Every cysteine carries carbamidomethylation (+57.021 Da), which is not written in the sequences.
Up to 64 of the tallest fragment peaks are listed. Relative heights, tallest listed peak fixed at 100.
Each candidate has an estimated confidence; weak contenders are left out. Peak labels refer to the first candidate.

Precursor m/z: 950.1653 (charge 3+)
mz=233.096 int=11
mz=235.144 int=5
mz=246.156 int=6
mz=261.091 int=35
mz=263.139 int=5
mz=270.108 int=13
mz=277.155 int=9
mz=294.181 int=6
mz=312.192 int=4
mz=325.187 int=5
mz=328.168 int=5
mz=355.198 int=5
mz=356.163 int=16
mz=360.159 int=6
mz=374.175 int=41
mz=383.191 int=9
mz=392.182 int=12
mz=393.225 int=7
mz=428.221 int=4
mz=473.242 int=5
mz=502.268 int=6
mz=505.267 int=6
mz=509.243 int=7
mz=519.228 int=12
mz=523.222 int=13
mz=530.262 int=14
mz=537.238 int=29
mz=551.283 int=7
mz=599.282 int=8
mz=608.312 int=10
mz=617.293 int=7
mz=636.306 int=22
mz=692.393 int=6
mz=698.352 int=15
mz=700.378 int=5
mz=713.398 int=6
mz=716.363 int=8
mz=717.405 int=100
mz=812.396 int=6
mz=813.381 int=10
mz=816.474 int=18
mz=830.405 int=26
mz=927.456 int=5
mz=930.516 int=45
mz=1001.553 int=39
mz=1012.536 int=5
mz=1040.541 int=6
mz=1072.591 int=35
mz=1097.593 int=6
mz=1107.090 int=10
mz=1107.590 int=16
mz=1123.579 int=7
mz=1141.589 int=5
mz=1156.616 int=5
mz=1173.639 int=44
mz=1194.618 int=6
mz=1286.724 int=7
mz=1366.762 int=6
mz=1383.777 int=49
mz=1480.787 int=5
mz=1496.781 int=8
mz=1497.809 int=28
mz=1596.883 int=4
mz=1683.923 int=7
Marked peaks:
  246.16 y2+ +AR
  393.23 y3+ +F
  717.41 y6+ +PNL
  816.47 y7+ +V
  930.52 y8+ +N
  1001.55 y9+ +A
  1072.59 y10+ +A
  1173.64 y11+ +T
  1286.72 y12+ +L
  1383.78 y13+ +P
  692.39 y13++
  1497.81 y14+ +N
  1596.88 y15+ +V
  1683.92 y16+ +S
  1107.09 y21++
  1156.62 y22++ +V
  261.09 b2+ +EM
  374.18 b3+ +I
  537.24 b4+ +Y
  636.31 b5+ +V
  700.38 y6-NH3+
  1480.79 y14-NH3+
  356.16 b3-H2O+
  519.23 b4-H2O+
  233.10 a2+
  509.24 a4+
  608.31 a5+
  235.14 int(YV-CO)
  263.14 int(YV)
  270.11 int(PGD)
  277.16 int(IY)
  294.18 int(PLT-H2O)
  312.19 int(PLT)
  325.19 int(NPL)
  383.19 int(PGDL)
  530.26 int(PGDLF)
  617.29 int(PGDLFS)
  1107.59 y21++ isotope
Possible identities:
* EMIYVPGDLFSVNPLTAANVPNLFAR - 0.99
Elemental formula: C131H202N32O37S
Calculated monoisotopic mass: 2847.4629 Da
Precursor error: +3.9 ppm
Matched intensity: 78%
Cleavages seen: 17 of 25
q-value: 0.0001
Protein match: Phosphatidylserine decarboxylase proenzyme (psd, Q7MYS6)
Protein positions: 156-181
Organism: Photorhabdus laumondii
Observed mass: 2847.474 Da
Order taken from the database: E1-M2, P6-F10, P21-L23, A25-R26

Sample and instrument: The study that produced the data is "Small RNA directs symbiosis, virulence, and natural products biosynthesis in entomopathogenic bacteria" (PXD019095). The sample under study is from Photorhabdus laumondii. Proteolysis: trypsin. For these measurements the instrument was Q Exactive.